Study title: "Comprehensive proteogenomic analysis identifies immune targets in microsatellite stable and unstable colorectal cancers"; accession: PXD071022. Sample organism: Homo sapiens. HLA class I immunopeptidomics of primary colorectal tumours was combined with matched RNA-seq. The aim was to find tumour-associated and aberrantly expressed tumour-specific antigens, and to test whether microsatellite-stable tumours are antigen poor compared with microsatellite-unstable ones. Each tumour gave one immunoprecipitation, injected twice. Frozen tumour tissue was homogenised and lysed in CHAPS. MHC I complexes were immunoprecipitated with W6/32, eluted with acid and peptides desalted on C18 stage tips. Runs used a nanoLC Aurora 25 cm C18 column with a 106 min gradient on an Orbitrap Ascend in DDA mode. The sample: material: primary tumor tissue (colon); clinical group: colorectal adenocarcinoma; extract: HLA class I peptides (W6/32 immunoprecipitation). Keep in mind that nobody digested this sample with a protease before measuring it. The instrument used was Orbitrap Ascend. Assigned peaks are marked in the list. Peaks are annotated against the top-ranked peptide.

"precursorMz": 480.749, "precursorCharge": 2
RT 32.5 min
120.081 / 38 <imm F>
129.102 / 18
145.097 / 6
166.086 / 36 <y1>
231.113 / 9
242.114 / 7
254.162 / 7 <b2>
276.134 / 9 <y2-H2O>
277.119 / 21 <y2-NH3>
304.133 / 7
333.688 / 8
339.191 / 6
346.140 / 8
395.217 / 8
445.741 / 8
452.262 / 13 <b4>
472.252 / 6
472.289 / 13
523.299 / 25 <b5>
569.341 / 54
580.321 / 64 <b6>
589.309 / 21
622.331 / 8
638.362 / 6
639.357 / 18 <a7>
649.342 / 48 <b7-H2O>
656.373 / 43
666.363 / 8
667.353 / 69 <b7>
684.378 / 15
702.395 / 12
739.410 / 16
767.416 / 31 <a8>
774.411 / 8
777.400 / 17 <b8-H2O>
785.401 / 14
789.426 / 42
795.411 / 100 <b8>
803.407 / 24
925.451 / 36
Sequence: RPPTAGSQF
Confidence: near certain
Calculated mass: 959.4825 Da; Bonds covered: 6 of 8; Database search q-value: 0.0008; Species: Homo sapiens
Another precursor seems to contribute: GVM(ox)SPPLSR, 2+, precursor 480.25. Ions: b3 = 304.133 | y4 = 472.289 | y5 = 569.341 | y6 = 656.373 | y7 = 803.407